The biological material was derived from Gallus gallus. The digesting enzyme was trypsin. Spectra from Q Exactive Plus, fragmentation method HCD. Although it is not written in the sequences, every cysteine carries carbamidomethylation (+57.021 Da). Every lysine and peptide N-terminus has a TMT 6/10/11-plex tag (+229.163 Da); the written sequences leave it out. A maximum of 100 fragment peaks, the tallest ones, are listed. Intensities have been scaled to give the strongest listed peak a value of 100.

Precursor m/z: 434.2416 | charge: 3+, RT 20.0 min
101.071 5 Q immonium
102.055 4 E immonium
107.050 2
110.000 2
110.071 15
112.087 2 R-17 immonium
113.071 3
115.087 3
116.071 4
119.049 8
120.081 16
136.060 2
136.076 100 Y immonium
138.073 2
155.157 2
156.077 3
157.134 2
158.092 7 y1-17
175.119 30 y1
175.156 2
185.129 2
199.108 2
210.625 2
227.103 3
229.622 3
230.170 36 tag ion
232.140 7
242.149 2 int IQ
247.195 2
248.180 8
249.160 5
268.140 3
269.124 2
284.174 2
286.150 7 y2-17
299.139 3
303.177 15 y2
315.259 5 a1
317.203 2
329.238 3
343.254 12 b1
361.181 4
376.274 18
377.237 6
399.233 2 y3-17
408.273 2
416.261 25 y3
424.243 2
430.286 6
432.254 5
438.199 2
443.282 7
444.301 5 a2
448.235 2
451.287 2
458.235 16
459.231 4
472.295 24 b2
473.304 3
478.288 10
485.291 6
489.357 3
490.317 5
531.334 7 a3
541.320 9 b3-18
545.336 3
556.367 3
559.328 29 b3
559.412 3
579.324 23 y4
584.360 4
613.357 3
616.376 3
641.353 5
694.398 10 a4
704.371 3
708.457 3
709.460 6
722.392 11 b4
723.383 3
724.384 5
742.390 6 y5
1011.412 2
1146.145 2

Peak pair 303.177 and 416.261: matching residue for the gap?
The match is leucine or isoleucine (L/I): gap 113.084, residue mass 113.084.

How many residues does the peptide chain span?
Residue count: 8.

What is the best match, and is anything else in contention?
LESYYIQR
Conf.: secure

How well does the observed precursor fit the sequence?
Taking 434.2415 as the calculated m/z, the error equals +0.3 ppm.

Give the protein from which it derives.
Beta-hexosaminidase (RCJMB04_30g17, Q5ZI46), residues 350 to 357; the same sequence is also encoded elsewhere (other genes: 1).

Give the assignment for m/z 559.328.
The ion observed at m/z 559.328 is b3. It represents the first 3 residues (LES), charge 1+.

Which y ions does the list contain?
y1, y2, y3, y4 and y5.